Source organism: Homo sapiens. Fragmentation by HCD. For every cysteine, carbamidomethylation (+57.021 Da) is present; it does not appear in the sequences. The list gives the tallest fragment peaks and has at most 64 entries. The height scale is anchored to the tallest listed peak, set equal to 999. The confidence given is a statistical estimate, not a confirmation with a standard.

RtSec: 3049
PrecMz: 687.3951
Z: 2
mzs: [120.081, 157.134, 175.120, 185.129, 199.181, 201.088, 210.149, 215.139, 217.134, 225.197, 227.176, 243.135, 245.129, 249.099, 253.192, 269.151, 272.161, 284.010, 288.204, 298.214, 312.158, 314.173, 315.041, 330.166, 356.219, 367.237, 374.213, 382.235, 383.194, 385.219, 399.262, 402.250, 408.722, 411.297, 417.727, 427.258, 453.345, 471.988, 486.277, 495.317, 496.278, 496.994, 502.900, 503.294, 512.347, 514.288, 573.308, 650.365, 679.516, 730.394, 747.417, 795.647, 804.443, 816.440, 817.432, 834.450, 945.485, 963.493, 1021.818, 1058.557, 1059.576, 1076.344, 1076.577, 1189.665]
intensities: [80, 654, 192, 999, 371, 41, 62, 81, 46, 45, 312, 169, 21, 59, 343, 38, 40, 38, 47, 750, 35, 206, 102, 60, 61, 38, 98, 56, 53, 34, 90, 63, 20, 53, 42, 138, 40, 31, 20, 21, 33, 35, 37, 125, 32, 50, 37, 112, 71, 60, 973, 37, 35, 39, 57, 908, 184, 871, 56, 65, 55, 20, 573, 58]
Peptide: ALILESPFTNIR
Conf.: 0.99
Mods: none
Intensity explained: 80%
Bond coverage: 10 of 11
Protein's organism: Homo sapiens
Observed mass: 1372.776 Da
Order not fixed by the main ion series: A1-L2
Ions assigned: y1+ = 175.120; y2+ = 288.204; y3+ = 402.250; y4+ = 503.294; y5+ = 650.365; y6+ = 747.417; y6++ = 374.213; y7+ = 834.450; y7++ = 417.727; y8+ = 963.493; y9+ = 1076.577; y10+ = 1189.665; b2+ = 185.129; b3+ = 298.214; b4+ = 411.297; y3-NH3+ = 385.219; y6-NH3+ = 730.394; y7-H2O+ = 816.440; y7-H2O++ = 408.722; y8-H2O+ = 945.485; a2+ = 157.134; internal LI-CO = 199.181; internal LE-CO = 215.139; internal PF-CO = 217.134; internal LI = 227.176; internal LE = 243.135; internal PF = 245.129; internal LES-H2O = 312.158; internal LES = 330.166; internal ILE = 356.219; internal PFTNI = 573.308; imm(F) = 120.081